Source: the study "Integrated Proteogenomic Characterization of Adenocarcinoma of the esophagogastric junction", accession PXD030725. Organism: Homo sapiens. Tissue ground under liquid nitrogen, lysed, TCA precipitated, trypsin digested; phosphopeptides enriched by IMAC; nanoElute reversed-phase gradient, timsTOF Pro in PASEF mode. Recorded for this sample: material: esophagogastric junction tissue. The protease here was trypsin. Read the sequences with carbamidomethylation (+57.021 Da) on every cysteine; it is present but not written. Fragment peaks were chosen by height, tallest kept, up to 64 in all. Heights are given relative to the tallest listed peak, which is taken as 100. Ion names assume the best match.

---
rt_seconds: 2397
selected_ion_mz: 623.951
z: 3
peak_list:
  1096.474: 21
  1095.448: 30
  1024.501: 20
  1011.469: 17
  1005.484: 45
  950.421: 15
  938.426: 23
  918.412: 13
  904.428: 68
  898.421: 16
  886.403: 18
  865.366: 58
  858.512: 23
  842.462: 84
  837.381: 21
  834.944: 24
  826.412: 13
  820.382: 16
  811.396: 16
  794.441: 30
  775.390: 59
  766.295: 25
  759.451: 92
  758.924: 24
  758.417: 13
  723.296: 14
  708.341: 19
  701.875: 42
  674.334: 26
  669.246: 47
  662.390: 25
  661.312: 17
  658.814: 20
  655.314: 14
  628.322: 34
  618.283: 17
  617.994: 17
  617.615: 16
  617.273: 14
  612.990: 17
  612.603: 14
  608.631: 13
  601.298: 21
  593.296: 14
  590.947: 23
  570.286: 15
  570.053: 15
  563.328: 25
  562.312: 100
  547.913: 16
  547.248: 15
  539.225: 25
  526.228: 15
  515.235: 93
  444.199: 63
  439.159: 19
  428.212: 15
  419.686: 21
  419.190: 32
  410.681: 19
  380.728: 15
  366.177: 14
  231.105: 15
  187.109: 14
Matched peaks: 515.235 (y4) | 904.428 (y7) | 444.199 (y3) | 775.390 (y6) | 865.366 (b8) | 669.246 (b6) | 1005.484 (y8) | 628.322 (y5) | 1095.448 (b10) | 766.295 (b7) | 539.225 (b10-H2O++) | 601.298 (y10++) | 658.814 (y11++) | 886.403 (y7-H2O) | 618.283 (prec-NH3+++) | 820.382 (y14++) | 547.248 (y14+++)
Proposed peptides:
1) TEGEHDPVTEFIAHCK, very strong
PTMs: only the fixed ones
Matched intensity: 37%
Cleavages seen: 10 of 15
Protein match: Negative elongation factor C/D (NELFCD, Q8IXH7)
Protein positions: 568-583
Order not shown by the fragments: T1-E2, G3-H5, H14-K16